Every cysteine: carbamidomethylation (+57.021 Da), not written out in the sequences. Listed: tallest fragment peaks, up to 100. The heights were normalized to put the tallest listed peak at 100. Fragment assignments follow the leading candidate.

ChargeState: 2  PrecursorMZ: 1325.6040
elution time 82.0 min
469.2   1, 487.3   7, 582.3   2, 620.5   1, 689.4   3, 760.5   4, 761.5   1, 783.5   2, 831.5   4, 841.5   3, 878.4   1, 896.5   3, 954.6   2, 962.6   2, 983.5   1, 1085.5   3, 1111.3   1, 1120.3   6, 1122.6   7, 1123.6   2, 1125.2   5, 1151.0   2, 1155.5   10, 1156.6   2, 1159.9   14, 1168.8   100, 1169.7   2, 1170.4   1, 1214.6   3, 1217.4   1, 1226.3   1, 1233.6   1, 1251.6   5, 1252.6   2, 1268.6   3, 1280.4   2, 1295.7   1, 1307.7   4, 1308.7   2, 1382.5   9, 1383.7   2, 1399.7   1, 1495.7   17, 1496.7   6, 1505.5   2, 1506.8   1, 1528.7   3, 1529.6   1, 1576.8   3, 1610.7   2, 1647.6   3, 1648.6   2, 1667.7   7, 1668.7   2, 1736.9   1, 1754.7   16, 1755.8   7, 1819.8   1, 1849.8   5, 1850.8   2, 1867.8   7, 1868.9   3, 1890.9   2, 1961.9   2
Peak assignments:
m/z 487.3: y4
m/z 689.4: y6 +SD
m/z 760.5: y7 +A
m/z 831.5: y8 +A
m/z 962.6: y9 +M
m/z 1122.6: y10 +C
m/z 1382.5: y12 +ME
m/z 1495.7: y13 +I
m/z 1667.7: y15 +GD
m/z 1754.7: y16 +S
m/z 1867.8: y17 +I
m/z 1168.8: y21^2
m/z 896.5: b8
m/z 1155.5: b11 +SGD
m/z 1268.6: b12 +I
m/z 1528.7: b14 +ME
m/z 1961.9: b18
m/z 1849.8: y17-18
m/z 878.4: b8-18
m/z 1159.9: y21-18^2 or y21-17^2
m/z 761.5: y7 M+1
m/z 1123.6: y10 M+1
m/z 1156.6: b11 M+1
m/z 1383.7: y12 M+1
m/z 1496.7: y13 M+1
m/z 1529.6: b14 M+1
m/z 1668.7: y15 M+1
m/z 1755.8: y16 M+1
m/z 1868.9: y17 M+1
ID: AKDPHAYISGDIMECMAASDNVVR (99%)
Mods: only the fixed ones | Elemental formula: C110H176N32O38S3 | Monoisotopic mass: 2649.1985 Da | Bond coverage: 12 of 23 | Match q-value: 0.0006 | From protein: Mannose-6-phosphate isomerase (PMI40, P29952) | Position in protein: 277-300 | Taxon: Saccharomyces cerevisiae | Measured neutral mass: 2649.193 Da | Stretches of unproven order: A1-D3, P4-Y7, G10-D11, M13-E14, S19-D20, N21-R24

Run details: This one is from Saccharomyces cerevisiae. The peptides come from proteins digested with trypsin. MS/MS acquired on LTQ Orbitrap. Low-resolution MS/MS; allow 0.5 m/z on fragment masses.